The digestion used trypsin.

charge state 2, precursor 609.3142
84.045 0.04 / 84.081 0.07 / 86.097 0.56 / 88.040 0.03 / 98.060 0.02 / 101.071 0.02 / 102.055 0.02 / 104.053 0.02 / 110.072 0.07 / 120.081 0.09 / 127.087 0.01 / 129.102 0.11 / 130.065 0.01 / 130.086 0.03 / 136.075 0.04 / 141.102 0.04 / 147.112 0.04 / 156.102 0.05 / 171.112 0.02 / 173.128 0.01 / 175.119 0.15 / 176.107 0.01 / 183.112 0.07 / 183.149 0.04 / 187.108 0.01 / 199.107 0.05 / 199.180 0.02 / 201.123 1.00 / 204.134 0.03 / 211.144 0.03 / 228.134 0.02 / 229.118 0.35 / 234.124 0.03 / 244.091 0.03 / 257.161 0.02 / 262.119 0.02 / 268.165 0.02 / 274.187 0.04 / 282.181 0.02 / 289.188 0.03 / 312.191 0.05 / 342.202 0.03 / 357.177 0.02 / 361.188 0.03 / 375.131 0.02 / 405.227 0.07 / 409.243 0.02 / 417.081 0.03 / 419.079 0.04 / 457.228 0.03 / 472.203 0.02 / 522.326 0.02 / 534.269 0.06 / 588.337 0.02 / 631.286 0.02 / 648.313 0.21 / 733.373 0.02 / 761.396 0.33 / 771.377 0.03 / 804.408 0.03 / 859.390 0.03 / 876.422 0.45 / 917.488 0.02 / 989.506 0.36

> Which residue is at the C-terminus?
It is arginine (R).

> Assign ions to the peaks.
E-18 immonium 84.045
L/I immonium 86.097
a1 88.040
E immonium 102.055
M immonium 104.053
y1 175.119
a2 201.123
LN internal 228.134
b2 229.118
NE internal 244.091
y2-17 257.161
y2 274.187
b3 342.202
LNE internal 357.177
NEM internal 375.131
y3 405.227
b4 457.228
DLNE internal 472.203
y4 534.269
y5-17 631.286
y5 648.313
y6 761.396
y7-17 859.390
y7 876.422
y8 989.506

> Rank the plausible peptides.
DILDLNEMVR (0.99)

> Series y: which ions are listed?
y1, y2, y3, y4, y5, y6, y7 and y8.

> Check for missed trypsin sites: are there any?
No missed cleavages.

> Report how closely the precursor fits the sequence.
m/z (calc) = 609.3134; error = +1.4 ppm.